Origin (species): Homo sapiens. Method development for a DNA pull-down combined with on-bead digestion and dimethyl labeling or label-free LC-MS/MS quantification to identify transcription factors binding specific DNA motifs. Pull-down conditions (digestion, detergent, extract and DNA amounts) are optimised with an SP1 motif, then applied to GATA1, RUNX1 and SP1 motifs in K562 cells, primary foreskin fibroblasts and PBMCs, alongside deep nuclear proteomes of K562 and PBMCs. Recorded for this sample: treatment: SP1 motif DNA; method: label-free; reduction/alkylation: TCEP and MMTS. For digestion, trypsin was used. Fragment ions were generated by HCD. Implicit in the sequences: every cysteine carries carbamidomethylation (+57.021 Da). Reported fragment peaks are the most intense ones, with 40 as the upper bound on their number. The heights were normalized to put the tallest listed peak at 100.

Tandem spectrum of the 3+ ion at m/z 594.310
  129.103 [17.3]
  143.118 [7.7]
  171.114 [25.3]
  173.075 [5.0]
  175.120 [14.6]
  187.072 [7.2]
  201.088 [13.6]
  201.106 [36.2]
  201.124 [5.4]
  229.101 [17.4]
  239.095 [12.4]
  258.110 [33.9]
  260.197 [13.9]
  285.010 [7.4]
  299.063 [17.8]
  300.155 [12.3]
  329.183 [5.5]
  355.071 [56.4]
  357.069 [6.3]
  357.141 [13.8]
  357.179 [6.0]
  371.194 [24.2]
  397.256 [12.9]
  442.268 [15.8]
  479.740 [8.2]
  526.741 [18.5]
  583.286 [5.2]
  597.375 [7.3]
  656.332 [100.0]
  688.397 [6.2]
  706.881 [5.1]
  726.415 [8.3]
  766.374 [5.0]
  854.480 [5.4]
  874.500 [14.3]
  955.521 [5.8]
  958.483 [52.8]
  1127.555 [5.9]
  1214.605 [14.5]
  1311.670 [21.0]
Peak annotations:
mz,ion
260.20,y2
397.26,y3
597.38,y5
726.42,y6
854.48,y7
955.52,y8
1127.56,y10
1214.61,y11
1311.67,y12
656.33,y12(2+)
171.11,b2
300.16,b3
371.19,b4
129.10,y1-H2O
143.12,a2
258.11,GEA internal
357.14,PSGD internal
357.18,GEAV internal
Candidates, best first:
1. LGEAVPSGDTQESLHIK - very strong, 99%
Mods: none | Monoisotopic mass: 1779.9003 Da | Bond coverage: 12 of 16 | From protein: Transcriptional repressor RHIT (ZNF205, O95201) | Residues: 34-50 | Species: Homo sapiens | Stretches of unproven order: L1-G2, G8-D9, S13-L14, I16-K17